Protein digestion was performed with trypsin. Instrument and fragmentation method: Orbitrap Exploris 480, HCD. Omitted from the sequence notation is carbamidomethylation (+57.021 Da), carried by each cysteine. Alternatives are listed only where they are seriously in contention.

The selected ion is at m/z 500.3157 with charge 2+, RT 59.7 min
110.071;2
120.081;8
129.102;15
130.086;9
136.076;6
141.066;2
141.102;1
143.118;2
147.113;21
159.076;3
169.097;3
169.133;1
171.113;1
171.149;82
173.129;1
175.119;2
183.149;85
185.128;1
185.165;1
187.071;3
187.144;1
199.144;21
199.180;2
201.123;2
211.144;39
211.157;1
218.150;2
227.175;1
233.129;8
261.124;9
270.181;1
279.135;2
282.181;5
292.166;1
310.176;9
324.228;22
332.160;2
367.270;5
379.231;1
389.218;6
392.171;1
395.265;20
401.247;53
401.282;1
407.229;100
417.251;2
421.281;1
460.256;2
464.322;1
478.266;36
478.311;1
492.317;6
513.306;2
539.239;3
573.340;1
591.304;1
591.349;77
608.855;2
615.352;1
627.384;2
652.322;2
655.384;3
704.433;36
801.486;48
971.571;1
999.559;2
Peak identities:
- y1 +K, 147.113
- y2 +Y, 310.176
- y3 +P, 407.229
- y4 +A, 478.266
- y5 +L, 591.349
- y6 +I, 704.433
- y7 +P, 801.486
- y7 2+, 401.247
- b2 +VV, 199.144
- y1-H2O, 129.102
- y1-NH3, 130.086
- y2-H2O, 292.166
- y3-H2O, 389.218
- y4-H2O, 460.256
- a2, 171.149
- int AP-CO, 141.102
- int AP, 169.097
- int PI-CO, 183.149
- int LA, 185.128
- int IL-CO, 199.180
- int PI, 211.144
- int IL, 227.175
- int PY-CO, 233.129
- int PY, 261.124
- int LAP, 282.181
- int PIL, 324.228
- int APY, 332.160
- int PILA, 395.265
- int PILAP, 492.317
- int PILAPY, 655.384
- Y immonium, 136.076
Peptide call: VVPILAPYK - high, 99%
Formula: C50H82N10O11
Intensity explained: 91%
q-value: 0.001
Measured neutral mass: 998.617 Da
Order not shown by the fragments: none